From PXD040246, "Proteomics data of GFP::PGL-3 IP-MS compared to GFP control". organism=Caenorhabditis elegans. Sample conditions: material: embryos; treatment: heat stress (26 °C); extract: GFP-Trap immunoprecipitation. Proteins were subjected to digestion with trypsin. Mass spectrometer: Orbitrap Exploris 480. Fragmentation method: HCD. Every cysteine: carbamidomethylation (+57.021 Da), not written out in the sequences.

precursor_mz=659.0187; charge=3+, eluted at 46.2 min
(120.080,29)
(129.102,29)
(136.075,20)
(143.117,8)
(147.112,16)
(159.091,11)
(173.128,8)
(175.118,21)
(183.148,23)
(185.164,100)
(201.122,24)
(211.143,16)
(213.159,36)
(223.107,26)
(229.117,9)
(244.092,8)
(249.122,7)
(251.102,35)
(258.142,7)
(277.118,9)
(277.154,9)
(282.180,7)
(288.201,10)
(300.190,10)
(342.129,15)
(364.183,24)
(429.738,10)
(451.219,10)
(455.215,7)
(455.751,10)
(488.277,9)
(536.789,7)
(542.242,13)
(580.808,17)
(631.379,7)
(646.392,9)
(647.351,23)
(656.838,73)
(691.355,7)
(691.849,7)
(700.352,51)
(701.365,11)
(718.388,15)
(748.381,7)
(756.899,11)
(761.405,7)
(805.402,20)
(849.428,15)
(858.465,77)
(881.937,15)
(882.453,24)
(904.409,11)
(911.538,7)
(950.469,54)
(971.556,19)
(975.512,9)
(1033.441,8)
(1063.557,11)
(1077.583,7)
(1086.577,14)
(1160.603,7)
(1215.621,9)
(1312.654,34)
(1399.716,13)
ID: VISYLSPEDLPDTIKER (confidence 0.99)
Modifications: none; Chemical formula: C88H143N21O30; Theoretical neutral mass: 1974.0310 Da; Bond coverage: 12 of 16; Species: Caenorhabditis elegans; Observed mass: 1974.034 Da
What each peak is: 136.075 = Imm-Y | 173.128 = IS-CO internal | 175.118 = y1 | 183.148 = LP-CO internal | 185.164 = a2 | 201.122 = IS internal | 211.143 = LP internal | 213.159 = b2 | 223.107 = SY-CO internal | 229.117 = DL internal | 251.102 = SY internal | 258.142 = KE internal | 277.154 = YL internal | 282.180 = b3-H2O | 300.190 = b3 | 342.129 = PED internal | 364.183 = ISY internal | 429.738 = y7 2+ | 451.219 = SYLS internal | 455.215 = PEDL internal | 646.392 = y5 | 656.838 = y11 2+ | 691.355 = y12-H2O 2+ | 691.849 = y12-NH3 2+ | 700.352 = y12 2+ | 748.381 = y13-NH3 2+ | 756.899 = y13 2+ | 761.405 = y6 | 858.465 = y7 | 881.937 = y15 2+ | 971.556 = y8 | 1086.577 = y9 | 1215.621 = y10 | 1312.654 = y11 | 1399.716 = y12